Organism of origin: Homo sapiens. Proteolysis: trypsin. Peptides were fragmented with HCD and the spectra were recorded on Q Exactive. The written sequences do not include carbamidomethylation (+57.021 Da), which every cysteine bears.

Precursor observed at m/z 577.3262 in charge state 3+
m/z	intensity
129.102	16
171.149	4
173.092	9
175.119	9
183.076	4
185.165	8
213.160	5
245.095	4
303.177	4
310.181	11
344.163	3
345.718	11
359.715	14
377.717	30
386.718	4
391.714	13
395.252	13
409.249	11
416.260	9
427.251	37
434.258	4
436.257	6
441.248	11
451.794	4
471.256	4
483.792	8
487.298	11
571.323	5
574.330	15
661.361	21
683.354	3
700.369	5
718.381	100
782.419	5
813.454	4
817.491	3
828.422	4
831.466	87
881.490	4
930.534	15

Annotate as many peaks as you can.
175.119 y1+, 303.177 y2+, 416.260 y3+, 487.298 y4+, 574.330 y5+, 661.361 y6+, 718.381 y7+, 831.466 y8+, 930.534 y9+, 700.369 y7-H2O+, 813.454 y8-H2O+, 183.076 b2-H2O+, 683.354 b6-H2O+, 782.419 b7-H2O+, 391.714 b7-H2O++, 881.490 b8-H2O+, 441.248 b8-H2O++, 173.092 a2+, 571.323 precursor-H2O+++, 185.165 internal-VL-CO, 213.160 internal-VL, 245.095 internal-PM[+15.9949], 344.163 internal-PM[+15.9949]V

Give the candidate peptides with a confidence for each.
EAKKPM[+15.9949]VVLGSSALQR
How sure: very strong